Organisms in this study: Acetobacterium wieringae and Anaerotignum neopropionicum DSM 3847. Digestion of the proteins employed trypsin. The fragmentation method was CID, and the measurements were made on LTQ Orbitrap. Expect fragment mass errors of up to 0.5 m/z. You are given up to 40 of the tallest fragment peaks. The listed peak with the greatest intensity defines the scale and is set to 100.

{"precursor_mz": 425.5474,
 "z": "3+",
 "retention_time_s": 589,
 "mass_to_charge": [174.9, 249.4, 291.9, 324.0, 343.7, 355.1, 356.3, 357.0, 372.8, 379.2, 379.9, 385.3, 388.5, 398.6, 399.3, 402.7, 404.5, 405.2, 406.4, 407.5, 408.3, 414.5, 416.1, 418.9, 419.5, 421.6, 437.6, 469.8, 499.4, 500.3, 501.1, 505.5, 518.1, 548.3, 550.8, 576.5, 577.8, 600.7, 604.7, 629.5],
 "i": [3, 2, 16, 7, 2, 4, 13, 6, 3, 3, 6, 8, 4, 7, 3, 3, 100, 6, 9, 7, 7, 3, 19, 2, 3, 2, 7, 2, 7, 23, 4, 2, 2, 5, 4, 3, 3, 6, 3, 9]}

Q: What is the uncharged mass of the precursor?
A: 1273.620 Da, the result of (m/z minus 1.00728) times 3.

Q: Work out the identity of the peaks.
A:
| m/z | ion |
|---|---|
| 499.4 | y4 |
| 500.3 | b4 |
| 629.5 | b5 +E |
| 291.9 | y7-18(3+) or y7-17(3+) |

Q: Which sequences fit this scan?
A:
#1 RIDDEM(ox)PARR (prob. 95%)